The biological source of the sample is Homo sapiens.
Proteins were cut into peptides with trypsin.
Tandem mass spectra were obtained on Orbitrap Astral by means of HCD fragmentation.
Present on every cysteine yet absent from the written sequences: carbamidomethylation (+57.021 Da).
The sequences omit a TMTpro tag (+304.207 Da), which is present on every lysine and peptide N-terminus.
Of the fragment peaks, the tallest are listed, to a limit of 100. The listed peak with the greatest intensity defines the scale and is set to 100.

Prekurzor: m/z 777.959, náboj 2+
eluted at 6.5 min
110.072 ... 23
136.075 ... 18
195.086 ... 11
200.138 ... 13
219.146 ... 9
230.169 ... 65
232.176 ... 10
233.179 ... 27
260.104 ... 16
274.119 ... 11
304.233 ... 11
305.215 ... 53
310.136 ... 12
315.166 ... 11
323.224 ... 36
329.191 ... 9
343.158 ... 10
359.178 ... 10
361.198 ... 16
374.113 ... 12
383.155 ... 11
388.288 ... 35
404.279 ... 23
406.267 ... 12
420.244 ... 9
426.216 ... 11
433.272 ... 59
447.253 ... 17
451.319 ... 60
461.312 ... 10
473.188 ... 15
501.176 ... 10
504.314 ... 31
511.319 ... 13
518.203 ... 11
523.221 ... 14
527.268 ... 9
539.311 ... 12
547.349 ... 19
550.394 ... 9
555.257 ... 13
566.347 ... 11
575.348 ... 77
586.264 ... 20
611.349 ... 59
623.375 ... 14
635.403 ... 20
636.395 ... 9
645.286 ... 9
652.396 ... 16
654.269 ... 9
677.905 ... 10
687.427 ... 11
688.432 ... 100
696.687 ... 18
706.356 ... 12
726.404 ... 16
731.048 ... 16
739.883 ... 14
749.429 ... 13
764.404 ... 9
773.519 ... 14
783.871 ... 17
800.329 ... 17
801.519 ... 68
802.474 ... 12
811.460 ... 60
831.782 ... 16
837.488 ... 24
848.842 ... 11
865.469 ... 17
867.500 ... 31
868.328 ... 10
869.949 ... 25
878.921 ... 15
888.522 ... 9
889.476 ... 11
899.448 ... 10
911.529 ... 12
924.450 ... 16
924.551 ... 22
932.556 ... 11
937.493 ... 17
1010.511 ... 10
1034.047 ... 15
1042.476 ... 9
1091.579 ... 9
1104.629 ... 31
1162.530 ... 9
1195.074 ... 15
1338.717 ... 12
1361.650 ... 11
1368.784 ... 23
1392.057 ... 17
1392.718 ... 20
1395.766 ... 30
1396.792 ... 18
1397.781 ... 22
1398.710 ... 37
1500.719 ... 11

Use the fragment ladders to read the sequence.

The precursor at m/z 777.959, charge 2+, has a neutral mass of 1553.903 Da.

y-ion series, C-terminus onward, starting at 19.018 (water plus a proton):
y1 451.319: +432.301 = K(+304.21)
y2 566.347: +115.028 = D
y3 623.375: +57.028 = G
y5 867.500: +244.125 = maybe F + P, or L/I + M; order not shown
Subtracting the last y ion from MH+: 687.41 = residues not identified by this step

With a proton (1.007) as the starting point, the b ladder from the N-terminus reads:
b1 433.272: +432.265 = Q with the terminal +304.21
b2 504.314: +71.042 = A
b3 575.348: +71.034 = A
b4 688.432: +113.084 = L/I
b5 801.519: +113.087 = L/I
b6 932.556: +131.037 = M
Gap between the last b ion and the whole peptide (MH+, less water): 604.34 = residues not identified by this step

QAAILMGDK, calculated mass 1553.910 Da, is the peptide that was matched. The mass differences alone cannot distinguish L from I.

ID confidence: 0.99
Peak annotations: {"whole tag": 305.215, "b1": 433.272, "y1": 451.319, "b2": 504.314, "a3": 547.349, "y2": 566.347, "b3": 575.348, "y3": 623.375, "b4": 688.432, "a5": 773.519, "b5": 801.519, "y5": 867.500, "b6": 932.556, "y8-H2O": 1104.629}